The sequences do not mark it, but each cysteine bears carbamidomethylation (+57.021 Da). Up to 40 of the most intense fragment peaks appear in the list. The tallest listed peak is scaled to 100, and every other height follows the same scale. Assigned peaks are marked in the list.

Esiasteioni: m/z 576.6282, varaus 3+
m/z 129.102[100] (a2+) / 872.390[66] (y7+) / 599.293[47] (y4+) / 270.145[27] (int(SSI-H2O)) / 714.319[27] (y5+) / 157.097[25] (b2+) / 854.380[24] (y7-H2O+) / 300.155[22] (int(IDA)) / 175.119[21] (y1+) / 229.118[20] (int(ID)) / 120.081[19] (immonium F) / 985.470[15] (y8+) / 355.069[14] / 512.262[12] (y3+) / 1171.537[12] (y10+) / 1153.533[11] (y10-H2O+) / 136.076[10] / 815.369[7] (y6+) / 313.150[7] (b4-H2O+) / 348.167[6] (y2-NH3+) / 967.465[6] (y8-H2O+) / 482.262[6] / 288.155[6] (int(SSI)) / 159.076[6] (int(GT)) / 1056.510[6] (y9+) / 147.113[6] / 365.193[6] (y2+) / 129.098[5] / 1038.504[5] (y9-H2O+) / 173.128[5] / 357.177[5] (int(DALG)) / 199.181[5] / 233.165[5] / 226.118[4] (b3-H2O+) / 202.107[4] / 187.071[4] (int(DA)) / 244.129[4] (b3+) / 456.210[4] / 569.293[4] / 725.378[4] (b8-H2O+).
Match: GVSSIIDALGTDSFW(+3.99)R (very likely)
Formula: C76H118N20O26
Precursor error: +5.9 ppm
Source protein: Peptidyl-tRNA hydrolase (pth, B5Y8L1)
Species: Coprothermobacter proteolyticus
Order taken from the database: G1-V2, S4-I6

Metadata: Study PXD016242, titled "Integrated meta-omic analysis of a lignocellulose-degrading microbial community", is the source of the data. Conditions of this sample: organism: SEM1b microbial consortium (Ruminiclostridium thermocellum, Coprothermobacter proteolyticus, Methanothermobacter thermautotrophicus and others); material: cells from culture; medium: spruce cellulose medium; time: 13 h. The proteins had been digested by trypsin. Run on Q Exactive, fragmented with HCD.